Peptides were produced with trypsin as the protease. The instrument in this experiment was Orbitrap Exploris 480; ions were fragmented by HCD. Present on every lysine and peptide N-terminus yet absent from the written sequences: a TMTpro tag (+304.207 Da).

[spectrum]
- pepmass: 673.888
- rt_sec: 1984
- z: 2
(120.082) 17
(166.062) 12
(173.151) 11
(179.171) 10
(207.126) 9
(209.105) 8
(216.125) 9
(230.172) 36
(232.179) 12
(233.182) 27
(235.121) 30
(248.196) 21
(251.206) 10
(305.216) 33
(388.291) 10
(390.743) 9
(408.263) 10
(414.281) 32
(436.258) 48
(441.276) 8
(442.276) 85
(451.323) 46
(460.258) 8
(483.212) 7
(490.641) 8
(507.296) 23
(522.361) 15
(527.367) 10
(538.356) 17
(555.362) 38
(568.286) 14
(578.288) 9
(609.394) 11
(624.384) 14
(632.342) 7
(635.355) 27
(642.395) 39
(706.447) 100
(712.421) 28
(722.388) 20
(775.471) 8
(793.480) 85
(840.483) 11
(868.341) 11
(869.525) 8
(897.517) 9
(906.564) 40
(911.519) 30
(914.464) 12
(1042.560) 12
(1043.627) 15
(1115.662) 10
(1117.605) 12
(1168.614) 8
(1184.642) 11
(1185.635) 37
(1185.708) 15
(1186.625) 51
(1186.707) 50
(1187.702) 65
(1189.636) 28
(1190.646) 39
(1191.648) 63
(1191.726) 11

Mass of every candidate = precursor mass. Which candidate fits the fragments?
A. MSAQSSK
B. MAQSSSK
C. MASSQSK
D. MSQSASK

B, sequence MAQSSSK.

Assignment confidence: 0.99
Peaks accounted for: 451.323 (y1), 538.356 (y2), 712.421 (y4), 840.483 (y5), 911.519 (y6), 436.258 (b1), 507.296 (b2), 635.355 (b3), 722.388 (b4), 408.263 (a1), 305.216 (whole tag)